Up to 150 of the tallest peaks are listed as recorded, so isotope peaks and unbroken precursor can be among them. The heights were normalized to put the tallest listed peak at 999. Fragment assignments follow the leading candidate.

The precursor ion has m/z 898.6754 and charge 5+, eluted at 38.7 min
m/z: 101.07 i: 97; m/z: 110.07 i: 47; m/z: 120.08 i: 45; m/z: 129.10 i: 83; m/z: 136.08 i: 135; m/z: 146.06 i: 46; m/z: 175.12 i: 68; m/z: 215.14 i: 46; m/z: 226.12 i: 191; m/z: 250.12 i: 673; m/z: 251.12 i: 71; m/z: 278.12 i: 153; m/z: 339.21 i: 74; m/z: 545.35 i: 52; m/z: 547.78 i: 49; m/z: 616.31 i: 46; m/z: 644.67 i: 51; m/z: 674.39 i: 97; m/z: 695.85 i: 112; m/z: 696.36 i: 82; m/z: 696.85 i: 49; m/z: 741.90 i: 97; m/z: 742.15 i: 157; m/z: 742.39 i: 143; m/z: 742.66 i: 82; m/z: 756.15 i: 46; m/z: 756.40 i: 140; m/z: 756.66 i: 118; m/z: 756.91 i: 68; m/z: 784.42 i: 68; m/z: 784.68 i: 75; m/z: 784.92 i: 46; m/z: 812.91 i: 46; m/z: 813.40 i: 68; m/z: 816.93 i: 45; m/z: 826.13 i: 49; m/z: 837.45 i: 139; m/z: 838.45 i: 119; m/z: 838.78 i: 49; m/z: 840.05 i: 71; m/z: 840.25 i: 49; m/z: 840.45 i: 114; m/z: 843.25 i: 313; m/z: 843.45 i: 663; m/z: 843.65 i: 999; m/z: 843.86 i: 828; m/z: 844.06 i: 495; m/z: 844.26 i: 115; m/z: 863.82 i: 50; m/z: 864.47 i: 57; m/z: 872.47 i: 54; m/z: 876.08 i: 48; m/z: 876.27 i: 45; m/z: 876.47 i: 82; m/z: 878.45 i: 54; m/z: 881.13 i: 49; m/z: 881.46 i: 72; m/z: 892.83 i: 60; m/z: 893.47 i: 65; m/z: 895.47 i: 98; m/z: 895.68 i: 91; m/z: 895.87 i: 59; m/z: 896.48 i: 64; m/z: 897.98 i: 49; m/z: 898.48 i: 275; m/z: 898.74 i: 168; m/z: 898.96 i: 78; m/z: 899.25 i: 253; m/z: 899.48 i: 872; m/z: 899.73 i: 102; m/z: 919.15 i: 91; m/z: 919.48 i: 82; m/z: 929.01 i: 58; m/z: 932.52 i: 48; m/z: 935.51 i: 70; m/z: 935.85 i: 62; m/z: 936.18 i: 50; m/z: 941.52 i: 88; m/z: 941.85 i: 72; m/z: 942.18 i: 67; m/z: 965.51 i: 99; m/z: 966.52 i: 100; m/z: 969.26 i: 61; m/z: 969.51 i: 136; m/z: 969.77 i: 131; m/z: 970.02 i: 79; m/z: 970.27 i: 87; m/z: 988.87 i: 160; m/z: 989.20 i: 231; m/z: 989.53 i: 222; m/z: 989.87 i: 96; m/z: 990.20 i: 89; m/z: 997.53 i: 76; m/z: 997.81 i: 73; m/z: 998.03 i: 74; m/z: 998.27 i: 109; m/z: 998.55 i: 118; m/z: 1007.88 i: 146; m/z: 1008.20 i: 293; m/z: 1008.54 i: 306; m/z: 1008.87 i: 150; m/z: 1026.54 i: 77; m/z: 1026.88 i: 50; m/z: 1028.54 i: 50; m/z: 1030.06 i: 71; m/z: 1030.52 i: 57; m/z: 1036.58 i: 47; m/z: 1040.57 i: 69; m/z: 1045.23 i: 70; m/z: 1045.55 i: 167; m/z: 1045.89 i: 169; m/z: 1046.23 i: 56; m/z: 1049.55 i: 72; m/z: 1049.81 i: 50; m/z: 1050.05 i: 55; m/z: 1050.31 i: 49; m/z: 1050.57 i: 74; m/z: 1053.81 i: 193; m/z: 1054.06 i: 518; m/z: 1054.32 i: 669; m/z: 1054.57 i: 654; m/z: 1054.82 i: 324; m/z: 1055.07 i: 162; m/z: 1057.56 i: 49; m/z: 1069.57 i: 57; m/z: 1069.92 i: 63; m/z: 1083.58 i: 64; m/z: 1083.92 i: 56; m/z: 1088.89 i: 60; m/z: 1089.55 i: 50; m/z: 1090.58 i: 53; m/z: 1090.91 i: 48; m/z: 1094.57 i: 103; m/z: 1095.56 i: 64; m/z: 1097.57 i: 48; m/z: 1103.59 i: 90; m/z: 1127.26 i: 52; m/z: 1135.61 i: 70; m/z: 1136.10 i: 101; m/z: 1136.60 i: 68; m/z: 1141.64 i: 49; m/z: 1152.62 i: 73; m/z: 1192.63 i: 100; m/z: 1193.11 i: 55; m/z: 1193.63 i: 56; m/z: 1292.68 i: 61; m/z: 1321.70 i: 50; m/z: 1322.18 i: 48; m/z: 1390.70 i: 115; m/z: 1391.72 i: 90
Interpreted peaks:
imm(Q) 101.07
imm(H) 110.07
imm(F) 120.08
imm(Y) 136.08
y1 175.12
a2 250.12
a2 iso1 251.12
b2 278.12
int PQI 339.21
y4 545.35
y8^2+ 547.78
b5 616.31
y16^3+ 644.67
y5 674.39
y11^2+ 695.85
y11^2+ iso1 696.36
y13^2+ 812.91
y6 837.45
y6 iso1 838.45
y37^5+ 843.25
y37^5+ iso1 843.45
y37^5+ iso2 843.65
y37^5+ iso3 843.86
y23^3+ 881.13
y23^3+ iso1 881.46
y7 965.51
y7 iso1 966.52
y26^3+ 988.87
y26^3+ iso1 989.20
y26^3+ iso2 989.53
y26^3+ iso3 989.87
y27^3+ 1007.88
y27^3+ iso1 1008.20
y27^3+ iso2 1008.54
y27^3+ iso3 1008.87
y18^2+ 1030.52
y28^3+ 1045.55
y28^3+ iso1 1045.89
y28^3+ iso2 1046.23
y8 1094.57
y8 iso1 1095.56
y20^2+ 1135.61
y20^2+ iso1 1136.10
y20^2+ iso2 1136.60
y21^2+ 1192.63
y11 1390.70
Best match: NYPQIYEKFTALGPLLEKNPLGAHGISFPAQEQYEELKR
ID confidence: 0.90
Modified residues: none | Explained intensity: 41% | Cleavages seen: 18 of 38 | Protein match: nitrate reductase (quinone) (DEACI_1355, A0A8S0WF62) | Location: 883-921 | Order taken from the database: N1-Y2, P3-I5, Y6-A11, P14-L16, E17-K18, P20-L21, G22-A23, H24-I26, S27-F28, P29-Q31, E36-K38

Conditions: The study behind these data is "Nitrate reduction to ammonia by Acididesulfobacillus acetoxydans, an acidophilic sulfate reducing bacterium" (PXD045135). The material is from Acididesulfobacillus acetoxydans. The sample: strain: DSM 29876; material: cells; medium: anoxic basal medium with glycerol and yeast extract; time: mid-exponential phase; treatment: nitrate as electron acceptor (20 mM nitrate). The enzyme used for digestion was trypsin. Instrument: Orbitrap Exploris 480, HCD.